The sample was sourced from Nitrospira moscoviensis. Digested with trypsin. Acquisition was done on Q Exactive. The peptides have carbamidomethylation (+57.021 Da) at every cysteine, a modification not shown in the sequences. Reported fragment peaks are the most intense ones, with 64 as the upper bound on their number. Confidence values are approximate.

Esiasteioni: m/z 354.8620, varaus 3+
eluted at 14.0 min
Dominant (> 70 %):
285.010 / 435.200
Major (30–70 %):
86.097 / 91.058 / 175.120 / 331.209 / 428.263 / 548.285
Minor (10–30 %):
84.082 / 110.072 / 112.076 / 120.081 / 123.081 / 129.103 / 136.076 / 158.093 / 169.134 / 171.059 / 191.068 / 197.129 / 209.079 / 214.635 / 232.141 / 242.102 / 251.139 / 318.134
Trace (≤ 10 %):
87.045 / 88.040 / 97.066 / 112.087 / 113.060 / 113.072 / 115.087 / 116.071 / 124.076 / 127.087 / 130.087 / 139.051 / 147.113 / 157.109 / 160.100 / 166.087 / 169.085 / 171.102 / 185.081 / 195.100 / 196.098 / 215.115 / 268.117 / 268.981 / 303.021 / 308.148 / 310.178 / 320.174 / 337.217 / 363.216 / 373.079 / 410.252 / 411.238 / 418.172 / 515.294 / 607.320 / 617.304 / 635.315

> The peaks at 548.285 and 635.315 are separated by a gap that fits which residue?
With a residue mass of 87.032, serine (S) matches the gap of 87.030.

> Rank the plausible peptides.
RYDLSPVGR - confident, 99%

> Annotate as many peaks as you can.
175.120 is y1; 232.141 is y2; 331.209 is y3; 428.263 is y4; 214.635 is y4(2+); 515.294 is y5; 320.174 is b2; 435.200 is b3; 548.285 is b4; 635.315 is b5; 157.109 is y1-18; 158.093 is y1-17; 215.115 is y2-17; 410.252 is y4-18; 411.238 is y4-17; 418.172 is b3-17; 617.304 is b5-18; 607.320 is a5; 169.134 is internal PV-28; 197.129 is internal PV; 86.097 is immonium L/I; 88.040 is immonium D; 112.087 is immonium R-17; 136.076 is immonium Y

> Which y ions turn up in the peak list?
y1, y2, y3, y4 and y5.

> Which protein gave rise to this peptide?
DNA-directed RNA polymerase subunit beta (rpoB, A0A0K2GAJ6), residues 401 to 409.